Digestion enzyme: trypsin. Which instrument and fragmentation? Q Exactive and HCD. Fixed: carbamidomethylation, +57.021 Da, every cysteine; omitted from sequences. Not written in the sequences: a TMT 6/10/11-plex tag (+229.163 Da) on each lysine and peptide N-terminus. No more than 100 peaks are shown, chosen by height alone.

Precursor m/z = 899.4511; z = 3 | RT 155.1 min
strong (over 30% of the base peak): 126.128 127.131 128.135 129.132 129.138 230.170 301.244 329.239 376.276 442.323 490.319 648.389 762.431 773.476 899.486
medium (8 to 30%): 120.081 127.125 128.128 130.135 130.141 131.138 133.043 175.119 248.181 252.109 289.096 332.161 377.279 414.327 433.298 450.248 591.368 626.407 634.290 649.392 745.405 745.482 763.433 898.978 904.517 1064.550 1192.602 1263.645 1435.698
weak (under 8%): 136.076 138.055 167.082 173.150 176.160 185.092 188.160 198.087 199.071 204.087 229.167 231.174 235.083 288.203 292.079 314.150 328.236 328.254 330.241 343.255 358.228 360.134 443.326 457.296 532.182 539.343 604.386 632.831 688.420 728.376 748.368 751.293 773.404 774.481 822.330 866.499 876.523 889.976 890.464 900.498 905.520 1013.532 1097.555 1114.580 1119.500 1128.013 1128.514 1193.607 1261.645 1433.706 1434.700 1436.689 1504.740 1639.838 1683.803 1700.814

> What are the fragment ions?
376.276: y1
433.298: y2
490.319: y3
591.368: y4
648.389: y5
762.431: y6
450.248: y7++
1013.532: y8
1114.580: y9
1261.645: y10
1433.706: y12
1504.740: y13
1128.013: y19++
329.239: b1
442.323: b2
626.407: b4
773.476: b5
904.517: b6
1064.550: b7
1192.602: b8
1263.645: b9
1435.698: b11
1683.803: b13
745.405: y6-NH3
1097.555: y9-NH3
1119.500: y19-NH3++
301.244: a1
414.327: a2
745.482: a5
876.523: a6
167.082: PS-H2O internal
185.092: PS internal
252.109: NH internal
289.096: CQ internal
292.079: MC internal
314.150: PSF-H2O internal
332.161: PSF internal
360.134: CQA internal
751.293: PSFMCQ internal
120.081: Imm-F
133.043: Imm-C(cam)
230.170: cleaved tag
126.128: tag reporter
127.125: tag reporter
127.131: tag reporter
128.128: tag reporter
128.135: tag reporter
129.132: tag reporter
129.138: tag reporter
130.135: tag reporter
130.141: tag reporter
131.138: tag reporter
231.174: cleaved tag M+1
330.241: b1 M+1
377.279: y1 M+1
443.326: b2 M+1
649.392: y5 M+1
763.433: y6 M+1
774.481: b5 M+1
905.520: b6 M+1
1128.514: y19++ M+1
1193.607: b8 M+1
1434.700: y12 M+1
1436.689: b11 M+1

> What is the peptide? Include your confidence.
VIPSFMCQAGDFTNHNGTGGK
P(correct): 0.99

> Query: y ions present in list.
y1, y2, y3, y4, y5, y6, y7, y8, y9, y10, y12, y13 and y19.